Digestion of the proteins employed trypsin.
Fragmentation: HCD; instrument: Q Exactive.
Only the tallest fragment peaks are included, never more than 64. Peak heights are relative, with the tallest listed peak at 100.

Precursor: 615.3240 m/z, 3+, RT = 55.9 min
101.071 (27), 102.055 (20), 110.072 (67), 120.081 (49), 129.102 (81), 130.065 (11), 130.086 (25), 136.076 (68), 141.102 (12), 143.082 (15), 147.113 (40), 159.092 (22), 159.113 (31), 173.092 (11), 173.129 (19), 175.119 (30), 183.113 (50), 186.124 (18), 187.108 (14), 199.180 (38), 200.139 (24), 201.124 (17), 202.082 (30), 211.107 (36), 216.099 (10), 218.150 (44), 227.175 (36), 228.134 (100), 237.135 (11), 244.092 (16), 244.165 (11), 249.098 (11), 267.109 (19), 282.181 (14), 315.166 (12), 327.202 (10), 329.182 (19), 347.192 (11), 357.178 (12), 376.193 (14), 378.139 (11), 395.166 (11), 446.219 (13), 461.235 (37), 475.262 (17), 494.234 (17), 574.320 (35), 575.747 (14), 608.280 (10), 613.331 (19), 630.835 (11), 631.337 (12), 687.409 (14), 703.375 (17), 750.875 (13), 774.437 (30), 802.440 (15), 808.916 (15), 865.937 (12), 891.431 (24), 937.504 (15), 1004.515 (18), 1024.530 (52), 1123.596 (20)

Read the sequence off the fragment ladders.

With a charge of 3+, the precursor at m/z 615.3240 amounts to 1842.950 Da as a neutral molecule.

With water plus a proton (19.018) as the starting point, the y ladder from the C-terminus reads:
y1 147.113: +128.095 = K
y2 218.150: +71.037 = A
y3 347.192: +129.042 = E
y4 461.235: +114.043 = N
y5 574.320: +113.085 = L/I
y6 687.409: +113.089 = L/I
y7 774.437: +87.028 = S
y8 937.504: +163.067 = Y
y9 1024.530: +87.026 = S
y10 1123.596: +99.066 = V
From the last y ion to the whole peptide (MH+): 720.36 = a gap of unknown composition

Beginning at a proton (1.007), read the b ions from the N-terminus:
b2 228.134: +227.127 = a gap that could be A + R, or L/I + N, or Q + V
b3 327.202: +99.068 = V

The complement of y 1123.596 lies 394.17 from b 327.202: a gap of unknown composition

These singly charged ions give only part of the sequence: [gap 227.127]V[gap 394.17]VSYSLLNEAK. Read L as L or I.

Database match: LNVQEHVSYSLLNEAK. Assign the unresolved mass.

LN accounts for the 227.127 gap (calc. 227.127).
QEH accounts for the 394.17 gap (calc. 394.160).
Total: 1842.948 Da calculated, 1842.950 Da from the precursor.

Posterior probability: 99%
Peak labels: b2 at 228.134, y1-H2O at 129.102, imm Y at 136.076, imm H at 110.072, y9 at 1024.530, y2 at 218.150, y1 at 147.113, internal LL-CO at 199.180, y4 at 461.235, internal LL at 227.175, b2-NH3 at 211.107, y5 at 574.320, internal VS-CO at 159.113, y7 at 774.437, imm Q at 101.071, y1-NH3 at 130.086, a2 at 200.139, imm E at 102.055, y10 at 1123.596, internal EH at 267.109, y3-H2O at 329.182, y2-NH3 at 201.124, internal VQEH at 494.234, internal NE at 244.092, y14++ at 808.916, y8 at 937.504, y6 at 687.409, internal VS at 187.108, y13-NH3++ at 750.875, y11++ isotope at 631.337, internal VQE at 357.178, y15++ at 865.937, internal QEH at 395.166, y3 at 347.192, internal HV at 237.135, internal EH-H2O at 249.098, y11++ at 630.835, b3 at 327.202, internal NE-CO at 216.099